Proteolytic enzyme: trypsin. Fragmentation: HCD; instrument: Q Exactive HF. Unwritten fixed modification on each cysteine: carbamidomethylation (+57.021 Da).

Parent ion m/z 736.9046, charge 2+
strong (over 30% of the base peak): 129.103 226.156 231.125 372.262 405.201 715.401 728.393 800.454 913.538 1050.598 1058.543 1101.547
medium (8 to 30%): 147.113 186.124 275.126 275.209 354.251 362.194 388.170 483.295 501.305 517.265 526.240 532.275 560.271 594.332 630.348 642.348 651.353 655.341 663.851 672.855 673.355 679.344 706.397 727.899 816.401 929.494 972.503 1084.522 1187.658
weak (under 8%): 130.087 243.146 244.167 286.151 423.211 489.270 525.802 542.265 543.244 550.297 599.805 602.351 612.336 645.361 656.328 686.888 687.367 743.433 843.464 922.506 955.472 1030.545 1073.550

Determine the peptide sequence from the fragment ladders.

Converting the precursor at m/z 736.9046 (2+) to neutral mass gives 1471.795 Da.

y ions read from the C-terminal end; the starting point is water plus a proton (19.018):
y1 147.113: +128.095 = K
y2 275.209: +128.096 = K
y3 372.262: +97.053 = P
y4 501.305: +129.043 = E
y5 630.348: +129.043 = E
y6 743.433: +113.085 = L/I
y7 800.454: +57.021 = G
y8 913.538: +113.084 = L/I
y9 1050.598: +137.060 = H
y10 1187.658: +137.060 = H
From the last y ion to the whole peptide (MH+): 285.14 = a gap that fits E + R, or V + W (order open)

b ions in order from the N-terminus, measured from a proton (1.007):
b 286.151: +285.144 = a gap that fits E + R, or V + W (order open)
b 423.211: +137.060 = H
b 560.271: +137.060 = H
b 673.355: +113.084 = L/I
b 843.464: +170.109 = a gap that fits A + V, or G + L/I (order open)
b 972.503: +129.039 = E
b 1101.547: +129.044 = E
Going from the last b ion to the whole peptide (MH+ minus water): 353.24 = a gap (residues unknown)

These steps get as far as [gap 285.144]HHLGLEEPKK, leaving the gaps open. I and L are not distinguished.

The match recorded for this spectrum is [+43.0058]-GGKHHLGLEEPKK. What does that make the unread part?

- [+43.0058]-GGK: calculated 285.144, observed 285.144
Calculated mass 1471.790 Da; observed 1471.795 Da.

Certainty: 85%
Assignments: y1-H2O at 129.103, y1-NH3 at 130.087, y1 at 147.113, internal GK at 186.124, internal PK at 226.156, internal HH at 275.126, y2 at 275.209, b3 at 286.151, y3-H2O at 354.251, y3 at 372.262, b4-H2O at 405.201, b4 at 423.211, y4-H2O at 483.295, y4 at 501.305, y9++ at 525.802, a5 at 532.275, b5-H2O at 542.265, b5-NH3 at 543.244, b5 at 560.271, y10++ at 594.332, b11++ at 599.805, y5-H2O at 612.336, y5 at 630.348, a6 at 645.361, b6-H2O at 655.341, b6-NH3 at 656.328, b12++ at 663.851, b6 at 673.355, y12++ at 686.888, prec-H2O++ at 727.899, prec-NH3++ at 728.393, y6 at 743.433, y7 at 800.454, b8 at 843.464, y8 at 913.538, b9-NH3 at 955.472, b9 at 972.503, y9 at 1050.598, a10 at 1073.550, b10-NH3 at 1084.522, b10 at 1101.547, y10 at 1187.658